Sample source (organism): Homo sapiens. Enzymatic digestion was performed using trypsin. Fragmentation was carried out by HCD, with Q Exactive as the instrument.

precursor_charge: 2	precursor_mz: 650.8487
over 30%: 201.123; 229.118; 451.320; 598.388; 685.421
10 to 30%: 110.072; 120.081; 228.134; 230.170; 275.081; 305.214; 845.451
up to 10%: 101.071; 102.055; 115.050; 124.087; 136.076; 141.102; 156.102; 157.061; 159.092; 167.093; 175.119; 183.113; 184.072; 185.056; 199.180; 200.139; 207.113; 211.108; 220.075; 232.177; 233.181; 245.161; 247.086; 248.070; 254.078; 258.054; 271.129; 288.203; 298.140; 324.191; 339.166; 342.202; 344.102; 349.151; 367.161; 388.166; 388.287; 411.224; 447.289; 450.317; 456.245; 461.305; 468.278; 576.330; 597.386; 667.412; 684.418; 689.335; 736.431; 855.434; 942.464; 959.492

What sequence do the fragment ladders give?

The neutral mass of the precursor (m/z 650.8487, 2+) is 1299.683 Da.

y fragments, read from the C-terminus, starting with one water and one proton (19.018):
y1 451.320: +432.302 = K(+304.21)
y2 598.388: +147.068 = F
y3 685.421: +87.033 = S
y4 845.451: +160.030 = C(+57.02)
y5 959.492: +114.041 = N
Delta mass, final y ion to intact peptide (MH+): 341.20 = a gap (residues unknown)

b series from the N-terminal end, starting value H+ (1.007):
b2 229.118: +228.111 = a gap that fits D + L/I, or E + V, or M + P (order open)
b3 342.202: +113.084 = L/I
b4 456.245: +114.043 = N

Putting the steps together: (228.111 Da)LNC(+57.02)SFK(+304.21). This is not a full sequence. Each L may be isoleucine.

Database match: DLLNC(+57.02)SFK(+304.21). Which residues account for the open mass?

The gap of 228.111 is DL, calculated 228.111.
Its calculated mass is 1299.682 Da, and the precursor gives 1299.683.

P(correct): 0.99
Fragment assignments: 201.123 [a2], 451.320 [y1], 229.118 [b2], 598.388 [y2], 685.421 [y3], 228.134 [int(LN)], 275.081 [int(NC(+57.02))], 305.214 [whole tag], 120.081 [imm(F)], 845.451 [y4], 342.202 [b3], 959.492 [y5], 211.108 [b2-H2O], 220.075 [int(C(+57.02)S-CO)], 324.191 [b3-H2O], 456.245 [b4], 388.166 [int(LNC(+57.02))], 247.086 [int(NC(+57.02)-CO)], 667.412 [y3-H2O], 942.464 [y5-NH3], 200.139 [int(LN-CO)], 248.070 [int(C(+57.02)S)]